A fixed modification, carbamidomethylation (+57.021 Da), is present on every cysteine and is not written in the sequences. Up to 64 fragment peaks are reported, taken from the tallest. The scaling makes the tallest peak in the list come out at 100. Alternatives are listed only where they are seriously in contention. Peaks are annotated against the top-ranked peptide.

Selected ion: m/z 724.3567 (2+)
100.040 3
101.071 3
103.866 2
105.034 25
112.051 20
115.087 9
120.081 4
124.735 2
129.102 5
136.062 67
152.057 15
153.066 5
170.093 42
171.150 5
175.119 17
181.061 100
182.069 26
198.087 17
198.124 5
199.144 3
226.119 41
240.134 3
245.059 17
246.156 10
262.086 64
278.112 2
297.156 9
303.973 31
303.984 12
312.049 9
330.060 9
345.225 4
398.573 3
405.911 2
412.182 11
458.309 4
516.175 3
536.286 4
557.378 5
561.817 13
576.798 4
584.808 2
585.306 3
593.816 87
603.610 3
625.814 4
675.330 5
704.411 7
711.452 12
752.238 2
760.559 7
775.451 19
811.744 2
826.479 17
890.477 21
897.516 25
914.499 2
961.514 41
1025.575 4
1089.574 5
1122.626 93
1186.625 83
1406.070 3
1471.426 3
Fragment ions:
ion	m/z
y1	175.119
y2	246.156
y3	345.225
y4	458.309
y5	557.378
y6	704.411
y7	775.451
y8	890.477
y9	961.514
y10	1089.574
y11	1186.625
y11²⁺	593.816
b2	262.086
y7-CH4SO	711.452
y8-CH4SO	826.479
y9-CH4SO	897.516
y10-CH4SO	1025.575
y10-H2O²⁺	536.286
y11-CH4SO	1122.626
y11-CH4SO²⁺	561.817
y11-H2O²⁺	584.808
y11-NH3²⁺	585.306
b2-CH4SO	198.087
b2-NH3	245.059
internal PQA	297.156
internal PQAD	412.182
immonium Q	101.071
Best match: NM(ox)PQADAM(ox)VLVAR (99%)
Modified residues: oxidation on M2 and oxidation on M8
Molecular formula: C59H102N18O20S2
Theoretical neutral mass: 1446.6959 Da
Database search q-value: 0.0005
From protein: Nuclear receptor coactivator 5 (Ncoa5, Q91W39)
Location: 280-292
Taxon: Mus musculus

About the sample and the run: The sample analysed here came from Mus musculus. Sample conditions: material: brain hemisphere dissociated cells; genotype: wild type (R6/2 littermate); treatment: not cross-linked; extract: oligo(dT) pull-down of RNA-bound peptides; method: Q Exactive HF, C18 nanoLC, DDA. Proteolysis: trypsin. Which fragmentation method? HCD.